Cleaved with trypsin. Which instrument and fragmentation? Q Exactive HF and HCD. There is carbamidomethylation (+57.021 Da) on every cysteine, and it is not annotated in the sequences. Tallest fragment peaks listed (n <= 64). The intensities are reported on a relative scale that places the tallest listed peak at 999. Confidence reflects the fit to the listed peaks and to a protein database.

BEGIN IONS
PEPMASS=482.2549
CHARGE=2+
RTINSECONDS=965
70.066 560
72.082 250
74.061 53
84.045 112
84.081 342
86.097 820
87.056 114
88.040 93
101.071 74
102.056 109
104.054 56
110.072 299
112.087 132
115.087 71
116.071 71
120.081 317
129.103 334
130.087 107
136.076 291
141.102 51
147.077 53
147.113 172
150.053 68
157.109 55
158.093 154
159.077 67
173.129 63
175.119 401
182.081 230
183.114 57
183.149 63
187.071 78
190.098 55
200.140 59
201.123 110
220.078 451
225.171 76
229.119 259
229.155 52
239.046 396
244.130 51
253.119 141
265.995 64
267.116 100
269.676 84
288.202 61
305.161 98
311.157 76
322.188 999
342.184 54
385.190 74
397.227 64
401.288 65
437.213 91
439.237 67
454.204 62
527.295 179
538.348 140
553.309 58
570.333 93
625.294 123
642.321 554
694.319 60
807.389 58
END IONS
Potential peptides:
  RLAADDFR, 99%
Molecular formula: C41H66N14O13
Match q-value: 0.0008
Stretches of unproven order: R1-L2, A3-D5
Peak labels: immonium L/I (86.097), immonium D (88.040), immonium R-NH3 (112.087), immonium F (120.081), y1-H2O (157.109), y1-NH3 (158.093), y1 (175.119), y2-NH3 (305.161), y2 (322.188), y3 (437.213), b5 (527.295), b6-NH3 (625.294), b6 (642.321), y6 (694.319)